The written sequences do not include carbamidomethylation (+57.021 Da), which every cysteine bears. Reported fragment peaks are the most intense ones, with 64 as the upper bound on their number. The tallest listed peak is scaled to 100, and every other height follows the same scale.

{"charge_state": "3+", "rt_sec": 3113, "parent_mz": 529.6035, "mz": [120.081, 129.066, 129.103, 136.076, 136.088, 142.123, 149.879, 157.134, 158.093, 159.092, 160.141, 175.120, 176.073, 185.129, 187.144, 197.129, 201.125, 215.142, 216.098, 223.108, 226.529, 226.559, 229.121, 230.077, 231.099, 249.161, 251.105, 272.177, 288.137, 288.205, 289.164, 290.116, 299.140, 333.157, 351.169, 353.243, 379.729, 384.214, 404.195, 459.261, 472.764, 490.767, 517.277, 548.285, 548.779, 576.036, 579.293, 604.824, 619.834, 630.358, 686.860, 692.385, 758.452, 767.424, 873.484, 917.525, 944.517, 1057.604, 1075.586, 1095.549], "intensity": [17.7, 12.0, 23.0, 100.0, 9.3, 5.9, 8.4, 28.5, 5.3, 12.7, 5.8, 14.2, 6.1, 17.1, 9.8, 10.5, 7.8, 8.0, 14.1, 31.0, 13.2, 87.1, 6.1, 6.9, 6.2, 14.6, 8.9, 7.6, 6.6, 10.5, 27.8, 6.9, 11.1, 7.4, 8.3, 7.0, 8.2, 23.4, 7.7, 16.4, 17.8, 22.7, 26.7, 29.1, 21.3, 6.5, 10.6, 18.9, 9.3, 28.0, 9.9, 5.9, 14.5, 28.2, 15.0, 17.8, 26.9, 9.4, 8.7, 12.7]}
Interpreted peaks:
- 129.066: b2
- 136.076: Y immonium
- 158.093: y1-NH3
- 175.120: y1
- 216.098: b3
- 230.077: internal DGG
- 289.164: y3
- 384.214: y7++
- 404.195: y4
- 490.767: y10++
- 517.277: y5
- 548.285: y11++
- 604.824: y12++
- 630.358: y6
- 767.424: y7
- 1095.549: y11
Possible sequences:
- AGSYIDGGVHIIDGGR | almost certain
Modified residues: none; Formula: C68H107N21O23; Monoisotopic mass: 1585.7849 Da; Precursor error: +2.4 ppm; Explained intensity: 39%; Backbone bonds with an ion: 11 of 15; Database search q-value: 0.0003; From protein: NAD-binding protein (FOMPIDRAFT_60996, S8DS99); Precursor neutral mass: 1585.789 Da

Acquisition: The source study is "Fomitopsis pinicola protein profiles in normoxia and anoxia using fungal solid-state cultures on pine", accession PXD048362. This one is from Fomitopsis pinicola. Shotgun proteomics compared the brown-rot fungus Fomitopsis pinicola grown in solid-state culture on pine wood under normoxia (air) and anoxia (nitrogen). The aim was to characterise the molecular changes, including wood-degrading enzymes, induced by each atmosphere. The protease here was trypsin. Run on Orbitrap Exploris 480.